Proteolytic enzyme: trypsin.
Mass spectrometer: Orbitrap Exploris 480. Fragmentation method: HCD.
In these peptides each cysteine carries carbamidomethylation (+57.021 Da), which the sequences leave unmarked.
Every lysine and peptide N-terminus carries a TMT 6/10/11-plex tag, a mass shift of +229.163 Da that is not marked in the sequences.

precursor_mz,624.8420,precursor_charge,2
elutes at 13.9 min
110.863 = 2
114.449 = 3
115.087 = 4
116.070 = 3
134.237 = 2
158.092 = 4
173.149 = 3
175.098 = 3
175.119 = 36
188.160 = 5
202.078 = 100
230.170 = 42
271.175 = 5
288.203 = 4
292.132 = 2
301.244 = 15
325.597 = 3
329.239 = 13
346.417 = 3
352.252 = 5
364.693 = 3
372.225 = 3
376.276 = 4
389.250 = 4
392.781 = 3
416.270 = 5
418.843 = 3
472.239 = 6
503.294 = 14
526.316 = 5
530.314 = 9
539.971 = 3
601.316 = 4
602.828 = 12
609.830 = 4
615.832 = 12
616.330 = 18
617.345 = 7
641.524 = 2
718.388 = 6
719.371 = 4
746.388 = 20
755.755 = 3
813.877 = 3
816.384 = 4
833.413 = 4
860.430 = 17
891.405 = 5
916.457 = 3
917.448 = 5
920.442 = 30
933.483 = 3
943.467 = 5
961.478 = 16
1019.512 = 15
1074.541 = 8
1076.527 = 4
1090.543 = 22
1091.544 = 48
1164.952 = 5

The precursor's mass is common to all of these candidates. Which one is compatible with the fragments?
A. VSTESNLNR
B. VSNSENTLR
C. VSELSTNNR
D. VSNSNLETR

B

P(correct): 0.99
Peak assignments: 158.092 y1-NH3, 175.119 y1, 230.170 cleaved tag, 271.175 y2-NH3, 288.203 y2, 301.244 a1, 329.239 b1, 372.225 y3-NH3, 389.250 y3, 416.270 b2, 503.294 y4, 530.314 b3, 615.832 parent-H2O++, 616.330 parent-NH3++, 617.345 b4, 718.388 a5, 719.371 y6, 746.388 b5, 816.384 y7-NH3, 833.413 y7, 860.430 b6, 920.442 y8, 933.483 a7, 943.467 b7-H2O, 961.478 b7